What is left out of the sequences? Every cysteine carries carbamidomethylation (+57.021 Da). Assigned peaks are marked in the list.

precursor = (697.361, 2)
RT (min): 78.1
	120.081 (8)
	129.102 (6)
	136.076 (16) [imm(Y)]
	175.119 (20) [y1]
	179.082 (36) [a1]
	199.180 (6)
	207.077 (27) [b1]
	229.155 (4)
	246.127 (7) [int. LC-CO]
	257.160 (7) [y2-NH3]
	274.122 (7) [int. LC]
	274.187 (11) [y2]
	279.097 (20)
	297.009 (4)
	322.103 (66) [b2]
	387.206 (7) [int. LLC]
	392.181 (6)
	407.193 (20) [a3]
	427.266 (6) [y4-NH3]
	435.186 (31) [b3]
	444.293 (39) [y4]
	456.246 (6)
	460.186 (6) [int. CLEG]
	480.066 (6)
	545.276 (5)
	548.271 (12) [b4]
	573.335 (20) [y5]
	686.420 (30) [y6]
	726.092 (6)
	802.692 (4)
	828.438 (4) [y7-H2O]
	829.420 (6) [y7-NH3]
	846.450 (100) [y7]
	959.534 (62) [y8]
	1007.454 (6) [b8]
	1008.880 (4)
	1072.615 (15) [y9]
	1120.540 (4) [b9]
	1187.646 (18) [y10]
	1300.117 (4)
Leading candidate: [Carbamyl]-YDLLCLEGLVR (confidence 0.99)
Chemical formula: C61H100N16O19S; Intensity explained: 87%; Bond coverage: 10 of 10; Neutral mass: 1392.707 Da

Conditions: This sample is of Homo sapiens origin. Conditions of this sample: clinical group: histologically normal; time: adult; material: CD4+ T cells; extract: basic reversed-phase peptide fractionation; method: basic reversed-phase fractionation, LTQ Orbitrap Elite; fraction: 14. Peptides were produced with trypsin as the protease. Fragmentation = HCD.